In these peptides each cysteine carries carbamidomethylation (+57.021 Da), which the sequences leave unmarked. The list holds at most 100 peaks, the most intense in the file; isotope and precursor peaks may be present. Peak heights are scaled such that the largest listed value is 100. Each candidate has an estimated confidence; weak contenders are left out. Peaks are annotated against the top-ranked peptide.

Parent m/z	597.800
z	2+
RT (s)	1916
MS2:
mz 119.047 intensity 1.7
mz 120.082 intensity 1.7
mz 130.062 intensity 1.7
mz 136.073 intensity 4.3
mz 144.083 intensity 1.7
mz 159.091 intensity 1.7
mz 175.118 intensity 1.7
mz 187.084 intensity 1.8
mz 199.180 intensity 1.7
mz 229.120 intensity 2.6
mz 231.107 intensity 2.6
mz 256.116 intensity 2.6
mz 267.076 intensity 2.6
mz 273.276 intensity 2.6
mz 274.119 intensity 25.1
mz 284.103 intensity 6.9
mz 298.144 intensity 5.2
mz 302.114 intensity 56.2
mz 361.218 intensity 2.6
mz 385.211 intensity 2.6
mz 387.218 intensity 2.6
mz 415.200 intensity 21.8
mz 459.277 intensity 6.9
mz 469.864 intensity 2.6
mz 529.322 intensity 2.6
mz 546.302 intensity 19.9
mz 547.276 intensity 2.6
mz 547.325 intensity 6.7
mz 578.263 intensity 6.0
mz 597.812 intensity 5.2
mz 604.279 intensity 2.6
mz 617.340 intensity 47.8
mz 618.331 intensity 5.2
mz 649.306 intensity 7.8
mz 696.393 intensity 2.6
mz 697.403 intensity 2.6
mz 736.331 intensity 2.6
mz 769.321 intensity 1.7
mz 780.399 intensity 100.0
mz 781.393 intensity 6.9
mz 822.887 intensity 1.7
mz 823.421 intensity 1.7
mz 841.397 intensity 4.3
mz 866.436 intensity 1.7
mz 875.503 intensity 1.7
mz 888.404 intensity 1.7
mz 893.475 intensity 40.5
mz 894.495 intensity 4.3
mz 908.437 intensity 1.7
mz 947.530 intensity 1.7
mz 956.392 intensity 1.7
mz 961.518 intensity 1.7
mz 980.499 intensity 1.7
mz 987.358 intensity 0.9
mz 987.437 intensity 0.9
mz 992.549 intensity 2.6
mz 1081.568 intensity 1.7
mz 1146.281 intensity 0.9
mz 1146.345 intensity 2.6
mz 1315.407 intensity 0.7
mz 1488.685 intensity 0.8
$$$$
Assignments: y1 175.118, y5 546.302, y6 617.340, y7 780.399, y8 893.475, b2 302.114, b3 415.200, b4 578.263, b5 649.306, b6 736.331, b2-H2O 284.103, a2 274.119, imm(Y) 136.073, imm(W) 159.091
Peptide: DWLYASGNIR
Reliability: 0.99
Chemical formula: C54H79N15O16
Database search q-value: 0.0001
Residues whose order the peaks leave open: D1-W2, G7-I9

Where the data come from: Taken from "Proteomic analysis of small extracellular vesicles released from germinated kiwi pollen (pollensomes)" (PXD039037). The origin of the sample is Actinidia chinensis. Extracellular vesicles (pollensomes) were isolated from the medium of kiwi pollen germinated in vitro and profiled by proteomics. The aim was to characterise the vesicle proteome and its markers such as ALIX homolog. EVs pelleted by ultracentrifugation (100000 g) from germination medium, lysed in RIPA, S-trap trypsin digestion, RP-HPLC (C18 microflow) on TripleTOF 6600+, data-dependent acquisition (Top 30). The sample: material: extracellular vesicles from pollen; treatment: germinated pollen; medium: germination medium (10% sucrose, boric acid, calcium nitrate). Digestion protease: trypsin. Measurements were performed with TripleTOF 6600 as the instrument.